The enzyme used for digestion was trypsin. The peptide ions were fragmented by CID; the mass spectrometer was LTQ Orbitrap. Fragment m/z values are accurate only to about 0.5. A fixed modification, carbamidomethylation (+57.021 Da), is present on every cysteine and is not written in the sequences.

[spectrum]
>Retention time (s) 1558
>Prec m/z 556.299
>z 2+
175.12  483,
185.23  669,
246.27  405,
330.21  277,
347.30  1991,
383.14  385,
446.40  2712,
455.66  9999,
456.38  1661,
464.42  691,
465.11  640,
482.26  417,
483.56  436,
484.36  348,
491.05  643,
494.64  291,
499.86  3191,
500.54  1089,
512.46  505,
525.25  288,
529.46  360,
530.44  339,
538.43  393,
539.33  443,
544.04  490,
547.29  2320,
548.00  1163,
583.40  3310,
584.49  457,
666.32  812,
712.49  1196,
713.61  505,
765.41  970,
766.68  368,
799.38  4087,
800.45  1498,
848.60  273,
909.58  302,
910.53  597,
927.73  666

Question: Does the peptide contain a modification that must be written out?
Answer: No, there is none to report.

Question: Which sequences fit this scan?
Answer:
1. IAQSEHVTAR 99%

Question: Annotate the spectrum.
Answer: 175.12 = y1, 246.27 = y2, 347.30 = y3, 446.40 = y4, 583.40 = y5, 712.49 = y6, 799.38 = y7, 927.73 = y8, 464.42 = y8(2+), 499.86 = y9(2+), 185.23 = b2, 529.46 = b5, 666.32 = b6, 765.41 = b7, 330.21 = y3-NH3, 910.53 = y8-NH3, 848.60 = b8-H2O, 547.29 = p-H2O(2+), 584.49 = y5 iso1, 713.61 = y6 iso1, 800.45 = y7 iso1

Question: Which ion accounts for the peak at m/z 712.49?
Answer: m/z: 712.49 | Ion: y6 | Description: the last 6 residues (EHVTAR), charge 1+

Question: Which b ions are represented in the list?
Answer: b2, b5, b6 and b7.